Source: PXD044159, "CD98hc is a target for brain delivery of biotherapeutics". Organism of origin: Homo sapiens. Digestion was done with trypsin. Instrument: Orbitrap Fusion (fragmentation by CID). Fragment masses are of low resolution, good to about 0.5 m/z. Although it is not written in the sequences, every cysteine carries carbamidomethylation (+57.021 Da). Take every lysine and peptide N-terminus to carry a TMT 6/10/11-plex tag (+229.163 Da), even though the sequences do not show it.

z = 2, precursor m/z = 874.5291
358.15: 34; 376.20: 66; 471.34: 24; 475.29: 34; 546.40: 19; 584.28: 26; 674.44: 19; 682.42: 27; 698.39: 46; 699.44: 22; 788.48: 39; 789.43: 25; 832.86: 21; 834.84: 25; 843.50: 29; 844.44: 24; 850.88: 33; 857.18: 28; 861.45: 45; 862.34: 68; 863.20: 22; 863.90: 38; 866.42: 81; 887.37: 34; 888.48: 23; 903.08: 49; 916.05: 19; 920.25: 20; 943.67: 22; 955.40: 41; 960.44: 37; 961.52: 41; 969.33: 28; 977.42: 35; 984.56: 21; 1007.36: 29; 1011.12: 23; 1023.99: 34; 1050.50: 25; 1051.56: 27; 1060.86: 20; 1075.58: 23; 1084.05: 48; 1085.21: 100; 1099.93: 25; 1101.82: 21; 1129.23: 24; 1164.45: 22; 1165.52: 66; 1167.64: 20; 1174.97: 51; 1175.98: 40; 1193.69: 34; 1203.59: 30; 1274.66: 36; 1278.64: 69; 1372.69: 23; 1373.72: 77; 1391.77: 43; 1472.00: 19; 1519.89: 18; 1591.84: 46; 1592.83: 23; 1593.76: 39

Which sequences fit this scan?
QILNYVNQAVK
Estimated confidence: 0.99
Runners-up: n/a

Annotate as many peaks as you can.
358.15 -> b1+ | 376.20 -> y1+ | 471.34 -> b2+ | 475.29 -> y2+ | 546.40 -> y3+ | 584.28 -> b3+ | 674.44 -> y4+ | 698.39 -> b4+ | 699.44 -> b4+ M+1 | 788.48 -> y5+ | 789.43 -> y5+ M+1 | 843.50 -> b5-H2O+ | 861.45 -> b5+ | 887.37 -> y6+ | 888.48 -> y6+ M+1 | 960.44 -> b6+ | 1050.50 -> y7+ | 1372.69 -> b10+

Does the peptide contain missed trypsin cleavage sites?
There are none.

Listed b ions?
b1, b2, b3, b4, b5, b6 and b10.

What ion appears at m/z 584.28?
m/z 584.28 is assigned as b3+, that is, the first 3 residues (QIL), charge 1+.

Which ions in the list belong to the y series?
y1, y2, y3, y4, y5, y6 and y7.